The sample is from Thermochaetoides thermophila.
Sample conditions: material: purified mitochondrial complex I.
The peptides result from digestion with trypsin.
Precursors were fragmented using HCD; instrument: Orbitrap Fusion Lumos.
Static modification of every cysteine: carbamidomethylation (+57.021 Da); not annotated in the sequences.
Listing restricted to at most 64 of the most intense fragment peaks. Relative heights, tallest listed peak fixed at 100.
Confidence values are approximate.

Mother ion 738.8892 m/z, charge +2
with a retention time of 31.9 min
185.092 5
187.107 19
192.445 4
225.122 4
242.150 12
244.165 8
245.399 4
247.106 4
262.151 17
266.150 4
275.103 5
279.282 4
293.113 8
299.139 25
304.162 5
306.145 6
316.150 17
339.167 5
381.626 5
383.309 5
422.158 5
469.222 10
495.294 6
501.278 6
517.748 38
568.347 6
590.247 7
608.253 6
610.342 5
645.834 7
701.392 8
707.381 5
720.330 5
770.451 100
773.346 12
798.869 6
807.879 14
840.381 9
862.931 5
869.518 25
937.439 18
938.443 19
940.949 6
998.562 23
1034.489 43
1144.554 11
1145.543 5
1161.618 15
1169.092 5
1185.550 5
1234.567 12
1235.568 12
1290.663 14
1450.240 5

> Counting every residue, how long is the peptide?
The peptide is 12 residues long.

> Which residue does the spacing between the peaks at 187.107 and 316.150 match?
It works out to 129.043, which fits glutamate (E) (residue mass 129.043).

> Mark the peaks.
b2 = 187.107, y2 = 304.162, b3 = 316.150, int. EYE = 422.158, b5-H2O = 590.247, b5 = 608.253, y10++ = 645.834, y6 = 770.451, y7 = 869.518, y8 = 998.562, y9 = 1161.618, y10 = 1290.663

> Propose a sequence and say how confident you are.
1) SVEYEVPQLKER 99%

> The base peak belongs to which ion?
m/z 770.451 = y6; the last 6 residues (PQLKER), charge 1+.

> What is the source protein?
J domain-containing protein (CTHT_0060520, G0SF21, Chaetomium thermophilum), residues 316 to 327.

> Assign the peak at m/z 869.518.
m/z: 869.518 | Ion: y7 | Description: the last 7 residues (VPQLKER), charge 1+